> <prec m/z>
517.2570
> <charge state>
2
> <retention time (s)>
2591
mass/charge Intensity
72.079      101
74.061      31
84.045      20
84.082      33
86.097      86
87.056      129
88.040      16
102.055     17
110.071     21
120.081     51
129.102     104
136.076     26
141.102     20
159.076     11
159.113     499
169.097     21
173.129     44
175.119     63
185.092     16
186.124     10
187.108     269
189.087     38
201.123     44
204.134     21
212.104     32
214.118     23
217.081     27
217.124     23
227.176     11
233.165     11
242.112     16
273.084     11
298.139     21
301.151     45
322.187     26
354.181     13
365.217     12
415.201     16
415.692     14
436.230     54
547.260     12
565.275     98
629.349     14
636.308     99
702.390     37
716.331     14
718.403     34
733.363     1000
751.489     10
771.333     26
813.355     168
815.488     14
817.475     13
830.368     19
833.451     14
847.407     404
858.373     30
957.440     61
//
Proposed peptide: SVNPAENFR
Assignment confidence: 99%
Explained intensity: 71%; Cleavages seen: 7 of 8; From protein: X-ray repair cross-complementing protein 5 (XRCC5, P13010); Position in protein: 591-599; Organism: Homo sapiens; Order taken from the database: S1-V2
Labelled peaks:
175.119 y1
322.187 y2
436.230 y3
565.275 y4
636.308 y5
733.363 y6
847.407 y7
187.108 b2
301.151 b3
547.260 y4-H2O
716.331 y6-NH3
415.201 y7-H2O^2
415.692 y7-NH3^2
169.097 b2-H2O
159.113 a2
186.124 VN-CO internal
212.104 NP internal
214.118 VN internal
298.139 PAE internal
84.045 Imm-E-H2O
87.056 Imm-N
102.055 Imm-E
120.081 Imm-F

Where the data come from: Sample organism: Homo sapiens. Sample details: extract: MHC class I immunoprecipitated peptides. No enzymatic digestion preceded the measurement of these peptides. Instrument for these spectra: orbitrap.